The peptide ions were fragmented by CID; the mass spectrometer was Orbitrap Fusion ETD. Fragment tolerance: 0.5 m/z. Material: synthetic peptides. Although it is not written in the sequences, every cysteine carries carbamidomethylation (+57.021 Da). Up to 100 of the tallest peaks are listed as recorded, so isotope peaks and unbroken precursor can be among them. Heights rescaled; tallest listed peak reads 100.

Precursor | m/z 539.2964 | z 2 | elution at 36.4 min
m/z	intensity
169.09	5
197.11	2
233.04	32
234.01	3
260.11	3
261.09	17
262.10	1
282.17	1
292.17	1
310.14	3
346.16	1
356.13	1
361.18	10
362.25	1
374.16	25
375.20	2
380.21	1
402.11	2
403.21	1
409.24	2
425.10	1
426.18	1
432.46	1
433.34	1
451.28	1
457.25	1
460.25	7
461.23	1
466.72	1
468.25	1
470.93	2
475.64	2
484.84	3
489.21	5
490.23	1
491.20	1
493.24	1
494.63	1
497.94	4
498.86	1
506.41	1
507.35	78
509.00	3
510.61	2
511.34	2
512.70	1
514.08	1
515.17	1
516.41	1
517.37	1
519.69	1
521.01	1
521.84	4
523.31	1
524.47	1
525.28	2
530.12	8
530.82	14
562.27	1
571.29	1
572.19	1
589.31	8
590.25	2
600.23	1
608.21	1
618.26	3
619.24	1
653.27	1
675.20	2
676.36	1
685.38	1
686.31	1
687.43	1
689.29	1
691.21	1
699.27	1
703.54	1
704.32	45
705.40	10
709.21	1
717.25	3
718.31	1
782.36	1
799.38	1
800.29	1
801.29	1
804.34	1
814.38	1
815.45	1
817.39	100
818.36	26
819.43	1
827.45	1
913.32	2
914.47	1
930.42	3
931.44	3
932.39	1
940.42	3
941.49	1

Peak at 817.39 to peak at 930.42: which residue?
The observed gap, 113.03, agrees with the residue mass of leucine or isoleucine (L/I), 113.08.

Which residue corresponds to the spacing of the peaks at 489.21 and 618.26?
Delta = 129.05; match: glutamate (E) (residue mass 129.04).

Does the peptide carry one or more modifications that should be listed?
Yes, the following: oxidation on M1.

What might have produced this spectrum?
M(+15.99)ILDEVTLK, 99%

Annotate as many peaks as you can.
a2 (233.04), y2 (260.11), b2 (261.09), y3 (361.18), y3 13C (362.25), b3 (374.16), b3 13C (375.20), y4 (460.25), y4 13C (461.23), b4 (489.21), b4 13C (490.23), y5 (589.31), b5 (618.26), b5 13C (619.24), y6 (704.32), y6 13C (705.40), b6 (717.25), b6 13C (718.31), y7 (817.39), b7 (818.36), b7 13C (819.43), y8 (930.42), b8 (931.44), b8 13C (932.39)

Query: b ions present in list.
b2, b3, b4, b5, b6, b7 and b8.

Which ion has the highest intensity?
m/z: 817.39 | Ion: y7 | Description: the last 7 residues (LDEVTLK), charge 1+

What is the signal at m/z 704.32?
It is y6 at m/z 704.32: the last 6 residues (DEVTLK), charge 1+.